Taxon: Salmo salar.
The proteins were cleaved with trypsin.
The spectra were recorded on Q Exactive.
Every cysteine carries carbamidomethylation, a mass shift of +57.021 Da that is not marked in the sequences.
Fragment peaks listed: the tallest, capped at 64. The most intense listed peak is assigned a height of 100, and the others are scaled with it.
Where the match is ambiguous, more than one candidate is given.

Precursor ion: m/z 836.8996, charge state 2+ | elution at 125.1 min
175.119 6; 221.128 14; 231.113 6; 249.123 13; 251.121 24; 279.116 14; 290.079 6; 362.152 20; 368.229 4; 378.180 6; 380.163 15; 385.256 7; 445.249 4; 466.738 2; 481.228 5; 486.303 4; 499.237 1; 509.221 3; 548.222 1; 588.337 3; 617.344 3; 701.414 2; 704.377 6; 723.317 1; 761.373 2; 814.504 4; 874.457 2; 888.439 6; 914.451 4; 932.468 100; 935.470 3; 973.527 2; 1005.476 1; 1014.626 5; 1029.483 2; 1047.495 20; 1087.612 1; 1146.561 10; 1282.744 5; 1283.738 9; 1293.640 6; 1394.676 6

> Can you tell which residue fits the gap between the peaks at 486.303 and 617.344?
The gap amounts to 131.041; the matching residue is methionine (M) at residue mass 131.040.

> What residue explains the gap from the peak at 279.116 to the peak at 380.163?
The gap equals 101.047 and corresponds to threonine (T), which has a residue mass of 101.048.

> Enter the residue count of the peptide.
A total of 14 residues.

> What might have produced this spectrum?
MFTFVDPMSMTPLR 99%

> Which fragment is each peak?
| m/z | ion |
|---|---|
| 932.468 | y(8) |
| 251.121 | a(2) |
| 1047.495 | y(9) |
| 362.152 | b(3)-H2O |
| 380.163 | b(3) |
| 279.116 | b(2) |
| 221.128 | int FT-CO |
| 249.123 | int FT |
| 1146.561 | y(10) |
| 385.256 | y(3) |
| 175.119 | y(1) |
| 231.113 | int FT-H2O |
| 704.377 | y(6) |
| 1394.676 | y(12) |
| 1293.640 | y(11) |
| 368.229 | y(3)-NH3 |
| 914.451 | y(8)-H2O |
| 486.303 | y(4) |
| 509.221 | b(4)-H2O |
| 617.344 | y(5) |
| 1029.483 | y(9)-H2O |
| 466.738 | y(8)++ |
| 548.222 | int PMSMT |
| 723.317 | b(6)-H2O |

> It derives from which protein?
Zona pellucida sperm-binding protein 4 (LOC106573520, A0A1S3MLW1), residues 457 to 470.